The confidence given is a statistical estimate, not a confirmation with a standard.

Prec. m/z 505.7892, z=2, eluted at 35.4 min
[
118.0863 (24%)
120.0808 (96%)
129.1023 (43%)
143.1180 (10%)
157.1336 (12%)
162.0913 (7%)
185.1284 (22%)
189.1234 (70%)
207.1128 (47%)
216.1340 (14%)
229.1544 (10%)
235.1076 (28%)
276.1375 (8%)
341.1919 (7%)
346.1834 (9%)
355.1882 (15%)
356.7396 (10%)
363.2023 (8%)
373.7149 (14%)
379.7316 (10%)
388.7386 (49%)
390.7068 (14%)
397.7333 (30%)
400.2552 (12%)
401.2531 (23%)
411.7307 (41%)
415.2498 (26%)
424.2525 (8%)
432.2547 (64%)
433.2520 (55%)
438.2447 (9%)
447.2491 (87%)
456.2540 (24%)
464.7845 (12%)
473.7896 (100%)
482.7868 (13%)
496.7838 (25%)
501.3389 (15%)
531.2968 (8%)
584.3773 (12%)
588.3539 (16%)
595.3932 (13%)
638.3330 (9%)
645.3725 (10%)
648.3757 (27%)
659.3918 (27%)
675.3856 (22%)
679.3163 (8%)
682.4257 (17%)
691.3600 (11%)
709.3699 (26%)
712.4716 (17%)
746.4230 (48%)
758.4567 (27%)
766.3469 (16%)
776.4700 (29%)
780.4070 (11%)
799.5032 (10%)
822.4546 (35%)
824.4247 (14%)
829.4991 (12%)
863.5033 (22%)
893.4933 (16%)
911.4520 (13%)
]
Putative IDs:
* FSKM(ox)KALAV, high, 99%
Modified residues: oxidation on M4; Elemental formula: C46H79N11O12S; Mass error: +0.8 ppm; Matched intensity: 66%; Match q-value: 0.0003; Neutral mass: 1009.564 Da; Order not fixed by the main ion series: none
Ion assignments: 473.7896 [p-CH4SO++] | 120.0808 [imm(F)] | 447.2491 [b(8)++] | 189.1234 [y(2)] | 432.2547 [y(8)++] | 388.7386 [y(7)++] | 207.1128 [a(2)] | 411.7307 [b(7)++] | 822.4546 [b(7)] | 776.4700 [y(7)] | 235.1076 [b(2)] | 758.4567 [b(7)-CH4SO] | 648.3757 [y(6)] | 709.3699 [b(6)] | 496.7838 [p-H2O++] | 118.0863 [y(1)] | 185.1284 [int. AL] | 863.5033 [y(8)] | 712.4716 [y(7)-CH4SO] | 893.4933 [b(8)] | 501.3389 [y(5)] | 355.1882 [b(6)++] | 216.1340 [int. SK] | 584.3773 [y(6)-CH4SO] | 400.2552 [y(8)-CH4SO++] | 157.1336 [int. AL-CO] | 691.3600 [b(6)-H2O] | 645.3725 [b(6)-CH4SO] | 356.7396 [y(7)-CH4SO++] | 799.5032 [y(8)-CH4SO] | 638.3330 [b(5)] | 438.2447 [b(8)-H2O++] | 346.1834 [b(6)-H2O++] | 276.1375 [int. KM(ox)] | 363.2023 [b(3)]

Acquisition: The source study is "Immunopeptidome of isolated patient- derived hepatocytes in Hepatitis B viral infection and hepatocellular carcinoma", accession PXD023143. The analysed material came from Homo sapiens. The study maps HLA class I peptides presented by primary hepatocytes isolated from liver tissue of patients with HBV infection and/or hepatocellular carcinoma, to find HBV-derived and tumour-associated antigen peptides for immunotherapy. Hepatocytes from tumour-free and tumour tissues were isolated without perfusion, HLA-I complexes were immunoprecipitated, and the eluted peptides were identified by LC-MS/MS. No protease digestion was performed before the peptides were measured. The spectra come from Orbitrap Fusion Lumos, and fragmentation was by HCD.